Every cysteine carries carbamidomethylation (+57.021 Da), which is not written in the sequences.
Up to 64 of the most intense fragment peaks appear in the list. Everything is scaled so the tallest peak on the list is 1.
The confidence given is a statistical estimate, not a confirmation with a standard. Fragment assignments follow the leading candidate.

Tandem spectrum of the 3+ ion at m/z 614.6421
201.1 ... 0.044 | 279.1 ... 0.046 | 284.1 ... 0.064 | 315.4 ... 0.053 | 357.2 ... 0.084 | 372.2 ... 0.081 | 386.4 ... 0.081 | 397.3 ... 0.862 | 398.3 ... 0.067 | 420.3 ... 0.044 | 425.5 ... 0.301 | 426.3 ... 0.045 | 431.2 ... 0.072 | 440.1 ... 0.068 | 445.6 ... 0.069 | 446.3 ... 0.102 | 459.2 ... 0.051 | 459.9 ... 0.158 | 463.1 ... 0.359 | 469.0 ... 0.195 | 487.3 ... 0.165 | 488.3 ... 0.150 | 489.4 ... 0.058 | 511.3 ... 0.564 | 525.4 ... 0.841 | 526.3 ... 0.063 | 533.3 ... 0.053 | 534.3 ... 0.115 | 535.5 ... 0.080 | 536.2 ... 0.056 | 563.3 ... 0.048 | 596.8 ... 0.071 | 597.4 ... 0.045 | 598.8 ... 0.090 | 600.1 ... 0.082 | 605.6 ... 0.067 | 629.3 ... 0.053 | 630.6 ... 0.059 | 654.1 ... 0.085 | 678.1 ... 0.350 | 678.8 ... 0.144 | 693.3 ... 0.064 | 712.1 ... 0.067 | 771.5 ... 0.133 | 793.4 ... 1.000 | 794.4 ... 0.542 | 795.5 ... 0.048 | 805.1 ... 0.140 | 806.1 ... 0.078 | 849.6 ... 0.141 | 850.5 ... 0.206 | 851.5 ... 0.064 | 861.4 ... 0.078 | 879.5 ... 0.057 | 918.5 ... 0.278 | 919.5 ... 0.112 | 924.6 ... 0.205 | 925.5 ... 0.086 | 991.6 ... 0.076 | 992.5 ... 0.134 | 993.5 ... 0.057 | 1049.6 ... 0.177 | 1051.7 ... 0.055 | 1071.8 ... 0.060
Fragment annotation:
* 793.4 = y6
* 397.3 = y6(2+)
* 525.4 = b8(2+)
* 794.4 = y6 M+1
* 463.1 = y7(2+)
* 678.1 = y10(2+)
* 918.5 = b7
* 924.6 = y7
* 1049.6 = b8
* 459.9 = b7(2+)
* 805.1 = b12(2+)
* 771.5 = b6
* 919.5 = b7 M+1
* 925.5 = y7 M+1
* 357.2 = b3-H2O
* 386.4 = b6(2+)
* 712.1 = b11(2+)
* 533.3 = y4
* 629.3 = y9(2+)
* 420.3 = y3
Sequence: MKDIPWFMPYLWSK (0.99)
Modified residues: none
Elemental formula: C91H128N18O19S2
Monoisotopic mass: 1840.9045 Da
Intensity explained: 57%
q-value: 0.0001
Source protein: Uncharacterized protein (Tb11.01.2370, Q383L9)
Location: 307-320
Taxon: Trypanosoma brucei
Measured neutral mass: 1840.904 Da
Residues the ladder does not order: M1-I4, P9-Y10, S13-K14

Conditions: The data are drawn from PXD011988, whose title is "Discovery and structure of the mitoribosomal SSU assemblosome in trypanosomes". This sample is of Trypanosoma brucei brucei TREU927 origin. Sample details: strain: TREU927; material: affinity-purified mitoribosomal small subunit assembly intermediate. The protein sample was treated with trypsin for digestion. The mass spectrometer used for acquisition was LTQ Orbitrap Elite. Fragment masses are of low resolution, good to about 0.5 m/z.